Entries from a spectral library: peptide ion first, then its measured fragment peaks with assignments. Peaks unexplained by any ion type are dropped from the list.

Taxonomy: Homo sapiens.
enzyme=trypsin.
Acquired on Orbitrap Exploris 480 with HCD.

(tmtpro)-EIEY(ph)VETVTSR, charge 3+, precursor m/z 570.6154
102.055	36	Imm-E
136.075	6	Imm-Y
158.092	6	y1-NH3
175.118	17	y1
201.123	9	internal TV
216.042	90	Imm-Y(ph)
262.151	8	y2
346.172	8	y3-NH3
355.068	11	internal EY(ph)-H2O
363.198	32	y3
373.079	9	internal EY(ph)
406.261	5	a1
434.256	51	b1
462.266	28	y4
519.346	8	a2
547.340	36	b2
563.314	63	y5
648.387	5	a3
674.345	20	y6-H2O
676.382	100	b3
692.356	48	y6
791.423	16	y7
919.411	46	b4
1018.479	5	b5
1034.452	7	y8
Chance of being right: 99%